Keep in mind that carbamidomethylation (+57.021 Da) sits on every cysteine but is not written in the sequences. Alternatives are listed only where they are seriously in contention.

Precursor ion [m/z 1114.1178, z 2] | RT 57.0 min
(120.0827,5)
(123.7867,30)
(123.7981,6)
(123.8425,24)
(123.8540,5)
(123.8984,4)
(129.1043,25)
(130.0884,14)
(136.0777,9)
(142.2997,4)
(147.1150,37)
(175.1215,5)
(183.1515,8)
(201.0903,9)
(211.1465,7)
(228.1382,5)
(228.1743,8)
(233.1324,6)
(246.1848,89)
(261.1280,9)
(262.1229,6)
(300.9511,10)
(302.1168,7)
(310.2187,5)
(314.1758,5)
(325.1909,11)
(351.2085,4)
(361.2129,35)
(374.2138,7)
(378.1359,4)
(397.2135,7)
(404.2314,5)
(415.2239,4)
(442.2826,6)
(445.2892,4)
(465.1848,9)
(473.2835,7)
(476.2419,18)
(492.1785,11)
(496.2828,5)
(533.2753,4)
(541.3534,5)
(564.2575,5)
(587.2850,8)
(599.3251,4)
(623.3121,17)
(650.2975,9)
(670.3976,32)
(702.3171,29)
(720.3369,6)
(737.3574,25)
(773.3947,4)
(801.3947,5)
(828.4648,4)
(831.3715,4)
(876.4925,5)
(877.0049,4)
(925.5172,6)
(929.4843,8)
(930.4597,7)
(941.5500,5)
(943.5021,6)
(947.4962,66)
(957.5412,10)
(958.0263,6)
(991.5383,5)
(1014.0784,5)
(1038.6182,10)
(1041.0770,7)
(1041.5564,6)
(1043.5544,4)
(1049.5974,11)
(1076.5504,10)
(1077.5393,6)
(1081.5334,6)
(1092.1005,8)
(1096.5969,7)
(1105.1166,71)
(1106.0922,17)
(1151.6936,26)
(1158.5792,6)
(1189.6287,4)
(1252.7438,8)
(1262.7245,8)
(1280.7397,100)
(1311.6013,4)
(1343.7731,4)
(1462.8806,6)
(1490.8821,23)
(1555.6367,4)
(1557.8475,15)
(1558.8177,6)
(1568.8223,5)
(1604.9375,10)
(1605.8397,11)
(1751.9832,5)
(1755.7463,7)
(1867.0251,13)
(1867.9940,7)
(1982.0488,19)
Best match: EAITVRPGTLLEPINFDDVK, very strong
PTMs: none; Chemical formula: C100H163N25O32; Monoisotopic mass: 2226.1896 Da; Explained intensity: 71%; Backbone bonds with an ion: 15 of 19; Measured neutral mass: 2226.221 Da; Residues whose order the peaks leave open: V5-R6, P7-T9, P13-I14
Ion assignments:
120.0827: immonium F
129.1043: y1-H2O
130.0884: y1-NH3
147.1150: y1
183.1515: internal PI-CO
201.0903: b2
211.1465: internal PI
228.1382: internal IN
228.1743: y2-H2O
246.1848: y2
262.1229: internal NF
314.1758: b3
325.1909: internal PIN
361.2129: y3
378.1359: internal FDD
397.2135: b4-H2O
415.2239: b4
476.2419: y4
492.1785: internal NFDD
496.2828: b5-H2O
623.3121: y5
670.3976: b6
702.3171: internal PINFDD
720.3369: y6-NH3
737.3574: y6
876.4925: b16 2+
925.5172: b9
929.4843: y8-H2O
947.4962: y8
957.5412: y17 2+
991.5383: b18 2+
1014.0784: y18 2+
1038.6182: b10
1041.0770: y19-NH3 2+
1049.5974: y19 2+
1076.5504: y9
1105.1166: precursor-H2O 2+
1151.6936: b11
1189.6287: y10
1252.7438: a12
1262.7245: b12-H2O
1280.7397: b12
1462.8806: a14
1490.8821: b14
1557.8475: y14
1604.9375: b15
1751.9832: b16
1867.0251: b17
1982.0488: b18

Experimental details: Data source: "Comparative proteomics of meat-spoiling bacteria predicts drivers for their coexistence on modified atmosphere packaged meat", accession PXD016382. Digestion was done with trypsin. Mass spectrometer: Q Exactive HF-X. Fragmentation method: HCD.